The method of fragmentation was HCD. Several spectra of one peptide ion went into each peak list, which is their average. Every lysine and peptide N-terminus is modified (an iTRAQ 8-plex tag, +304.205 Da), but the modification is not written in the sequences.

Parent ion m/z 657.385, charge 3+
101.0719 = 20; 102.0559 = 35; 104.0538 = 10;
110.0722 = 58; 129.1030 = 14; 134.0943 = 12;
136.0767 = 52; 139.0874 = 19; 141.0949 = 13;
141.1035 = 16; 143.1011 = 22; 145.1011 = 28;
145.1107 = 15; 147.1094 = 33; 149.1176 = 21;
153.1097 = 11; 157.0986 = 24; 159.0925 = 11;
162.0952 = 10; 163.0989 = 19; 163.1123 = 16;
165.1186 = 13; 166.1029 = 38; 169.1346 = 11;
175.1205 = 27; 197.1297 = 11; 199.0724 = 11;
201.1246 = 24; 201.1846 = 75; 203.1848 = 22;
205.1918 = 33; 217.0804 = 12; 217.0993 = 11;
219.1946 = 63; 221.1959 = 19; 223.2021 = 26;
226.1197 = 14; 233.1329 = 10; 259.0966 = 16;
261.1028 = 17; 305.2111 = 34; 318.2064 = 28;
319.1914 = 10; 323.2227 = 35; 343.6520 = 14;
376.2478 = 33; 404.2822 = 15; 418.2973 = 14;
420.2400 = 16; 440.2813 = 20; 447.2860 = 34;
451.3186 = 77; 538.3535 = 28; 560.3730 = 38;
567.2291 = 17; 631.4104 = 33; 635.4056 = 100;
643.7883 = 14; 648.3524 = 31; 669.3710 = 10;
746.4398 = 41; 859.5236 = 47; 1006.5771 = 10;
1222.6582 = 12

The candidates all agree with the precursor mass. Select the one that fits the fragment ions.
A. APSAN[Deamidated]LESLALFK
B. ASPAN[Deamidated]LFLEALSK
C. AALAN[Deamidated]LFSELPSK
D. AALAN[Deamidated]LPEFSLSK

Answer C: AALAN[Deamidated]LFSELPSK.

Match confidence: 99%
Annotated peaks:
y1+ 451.3186
y2+ 538.3535
y3+ 635.4056
y3++ 318.2064
b1+ 376.2478
b2+ 447.2860
b3+ 560.3730
b4+ 631.4104
b5+ 746.4398
b6+ 859.5236
b7+ 1006.5771
b9+ 1222.6582
imm E 102.0559
whole tag 305.2111